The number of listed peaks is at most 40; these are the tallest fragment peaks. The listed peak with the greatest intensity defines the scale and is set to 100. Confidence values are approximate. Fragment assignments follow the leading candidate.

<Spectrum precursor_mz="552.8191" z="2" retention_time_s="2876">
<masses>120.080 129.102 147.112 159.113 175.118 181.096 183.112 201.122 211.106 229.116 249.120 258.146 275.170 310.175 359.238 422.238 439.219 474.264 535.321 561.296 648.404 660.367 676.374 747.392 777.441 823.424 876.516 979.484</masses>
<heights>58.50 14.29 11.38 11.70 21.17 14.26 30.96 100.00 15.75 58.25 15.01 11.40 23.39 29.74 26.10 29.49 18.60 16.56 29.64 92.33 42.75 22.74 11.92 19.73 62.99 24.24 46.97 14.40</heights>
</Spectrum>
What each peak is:
147.112  y(1) +K
275.170  y(2) +Q
422.238  y(3) +F
535.321  y(4) +L
648.404  y(5) +L
777.441  y(6) +E
876.516  y(7) +V
229.116  b(2) +EV
129.102  y(1)-H2O
258.146  y(2)-NH3
211.106  b(2)-H2O
310.175  b(3)-H2O
439.219  b(4)-H2O
201.122  a(2)
120.080  imm(F)
Best candidate: EVVELLFQK (0.99)
Molecular formula: C52H85N11O15; Monoisotopic mass: 1103.6227 Da; Intensity explained: 63%; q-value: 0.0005; Taxon: Caenorhabditis elegans; Residues whose order the peaks leave open: E1-V2

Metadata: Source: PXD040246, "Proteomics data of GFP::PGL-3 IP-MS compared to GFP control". The origin of the sample is Caenorhabditis elegans. Sample conditions: material: embryos; treatment: heat stress (26 °C); extract: GFP-Trap immunoprecipitation. Proteins were proteolysed with trypsin. Setup: Orbitrap Exploris 480, HCD.